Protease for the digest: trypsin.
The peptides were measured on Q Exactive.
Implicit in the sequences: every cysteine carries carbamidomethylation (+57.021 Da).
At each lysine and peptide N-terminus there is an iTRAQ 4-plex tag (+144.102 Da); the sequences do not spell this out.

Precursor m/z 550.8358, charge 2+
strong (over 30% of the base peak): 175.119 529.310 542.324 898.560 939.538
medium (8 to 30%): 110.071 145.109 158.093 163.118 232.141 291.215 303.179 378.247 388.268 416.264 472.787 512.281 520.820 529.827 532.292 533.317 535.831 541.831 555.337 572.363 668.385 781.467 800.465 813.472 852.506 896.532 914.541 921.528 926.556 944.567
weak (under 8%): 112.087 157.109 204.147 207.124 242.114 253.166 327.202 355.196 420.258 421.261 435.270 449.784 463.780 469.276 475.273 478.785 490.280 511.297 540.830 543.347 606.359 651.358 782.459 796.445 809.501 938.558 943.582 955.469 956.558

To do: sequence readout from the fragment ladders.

Neutral precursor mass: 1099.657 Da, from m/z 550.8358 at charge 2+.

Starting from a proton (1.007), the b series reads from the N-terminus:
b1 232.141: +231.134 = S with the terminal +144.10
b2 303.179: +71.038 = A
b3 416.264: +113.085 = L/I
b4 572.363: +156.099 = R
b 813.472: +241.109 = a gap (residues unknown)
b 926.556: +113.084 = L/I
Gap between the last b ion and the whole peptide (MH+, less water): 156.10 = R

The steps fix SALR<241.109>LR, where a mass stands for residues that they leave open. L = Leu or Ile.

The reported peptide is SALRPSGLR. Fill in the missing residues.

PSG weighs 241.106, for the gap of 241.109.
The peptide's calculated mass is 1099.658 Da.

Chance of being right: 99%
Assignments: precursor-NH3²⁺ (542.324), y1 (175.119), y5 (529.310), a8 (898.560), b4-NH3 (555.337), precursor-H2O²⁺ (541.831), whole tag (145.109), y8-NH3 (852.506), b2 (303.179), y5-NH3 (512.281), b1 (232.141), b3 (416.264), y7-NH3 (781.467), b4 (572.363), y1-NH3 (158.093), a3 (388.268), b7 (813.472), b8 (926.556), y6-NH3 (668.385), a1 (204.147), imm(R-NH3) (112.087), b7-NH3 (796.445), y1-H2O (157.109), internal-PSGL (355.196), y5-H2O (511.297), b8²⁺ (463.780), internal-PSG (242.114), y8²⁺ (435.270)